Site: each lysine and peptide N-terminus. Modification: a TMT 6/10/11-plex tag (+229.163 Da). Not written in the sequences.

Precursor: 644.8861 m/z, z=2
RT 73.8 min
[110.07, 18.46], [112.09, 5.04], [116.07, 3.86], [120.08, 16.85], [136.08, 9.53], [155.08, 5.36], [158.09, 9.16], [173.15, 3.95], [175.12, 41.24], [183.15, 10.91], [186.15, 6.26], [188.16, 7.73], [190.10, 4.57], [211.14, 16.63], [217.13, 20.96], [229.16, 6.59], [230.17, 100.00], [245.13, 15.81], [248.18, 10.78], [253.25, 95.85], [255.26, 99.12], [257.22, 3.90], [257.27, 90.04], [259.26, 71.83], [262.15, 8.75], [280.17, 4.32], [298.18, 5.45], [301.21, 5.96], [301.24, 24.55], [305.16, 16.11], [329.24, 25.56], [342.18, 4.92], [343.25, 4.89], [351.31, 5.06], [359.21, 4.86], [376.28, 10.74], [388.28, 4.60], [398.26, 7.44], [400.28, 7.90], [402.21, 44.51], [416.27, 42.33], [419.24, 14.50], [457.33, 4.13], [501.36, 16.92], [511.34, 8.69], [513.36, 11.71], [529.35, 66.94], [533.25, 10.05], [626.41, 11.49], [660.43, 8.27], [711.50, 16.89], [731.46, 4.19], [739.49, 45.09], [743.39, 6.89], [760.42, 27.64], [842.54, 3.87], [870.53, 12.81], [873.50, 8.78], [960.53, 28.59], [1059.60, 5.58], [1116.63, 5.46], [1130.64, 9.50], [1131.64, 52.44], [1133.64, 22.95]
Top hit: VSLPLMPFR
Reliability: 99%
Modifications: only the fixed ones
Molecular formula: C58[13C]4H102N13[15N]O13S
Precursor error: +0.0 ppm
Intensity explained: 48%
Cleavages seen: 7 of 8
From protein: RING-type E3 ubiquitin transferase (KIW84_013389, A0A9D5GY20)
Species: Pisum sativum
Precursor neutral mass: 1287.758 Da
Residues the ladder does not order: P7-F8
Annotated peaks: 230.17 [whole tag] | 529.35 [b3] | 739.49 [b5] | 402.21 [y3-NH3] | 416.27 [b2] | 175.12 [y1] | 960.53 [y8] | 760.42 [y6] | 329.24 [b1] | 301.24 [a1] | 501.36 [a3] | 711.50 [a5] | 120.08 [immonium F] | 305.16 [y2-NH3] | 419.24 [y3] | 870.53 [b6] | 626.41 [b4] | 533.25 [y4-NH3] | 158.09 [y1-NH3] | 873.50 [y7] | 511.34 [b3-H2O] | 398.26 [b2-H2O] | 743.39 [y6-NH3] | 298.18 [internal SLP] | 112.09 [immonium R-NH3] | 342.18 [internal PLM] | 388.28 [a2] | 280.17 [internal SLP-H2O] | 842.54 [a6]

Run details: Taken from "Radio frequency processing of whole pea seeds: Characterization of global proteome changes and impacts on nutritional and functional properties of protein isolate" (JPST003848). Taxonomy: Lathyrus oleraceus subsp. oleraceus. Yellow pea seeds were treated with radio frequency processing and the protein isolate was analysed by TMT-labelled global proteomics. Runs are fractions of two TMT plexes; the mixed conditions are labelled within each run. Experimental condition: material: seed protein isolate. The protease here was trypsin. Instrument used: Q Exactive.